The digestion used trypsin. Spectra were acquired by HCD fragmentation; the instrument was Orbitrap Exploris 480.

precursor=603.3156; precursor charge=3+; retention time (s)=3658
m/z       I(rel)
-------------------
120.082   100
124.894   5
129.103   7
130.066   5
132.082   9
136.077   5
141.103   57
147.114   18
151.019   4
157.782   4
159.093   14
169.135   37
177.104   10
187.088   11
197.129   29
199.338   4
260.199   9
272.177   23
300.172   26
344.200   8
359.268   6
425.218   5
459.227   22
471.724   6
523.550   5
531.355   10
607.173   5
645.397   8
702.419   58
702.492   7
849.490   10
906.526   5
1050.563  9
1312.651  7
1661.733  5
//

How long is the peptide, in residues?
The peptide has 17 residues.

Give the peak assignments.
147.11 → y1 +K
260.20 → y2 +L
359.27 → y3 +V
531.36 → y5 +AT
645.40 → y6 +N
702.42 → y7 +G
849.49 → y8 +F
1050.56 → y11 +SGG
1312.65 → y13 +FD
300.17 → b2 +IW
129.10 → y1-18
272.18 → a2
169.14 → internal PV-28
197.13 → internal PV
344.20 → internal PVF
459.23 → internal PVFD
120.08 → immonium F
159.09 → immonium W

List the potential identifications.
{"IWPVFDSGGFGNATVLK": "firm, 99%"}

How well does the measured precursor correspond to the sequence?
Theoretical m/z 603.3174; mass error -3.0 ppm.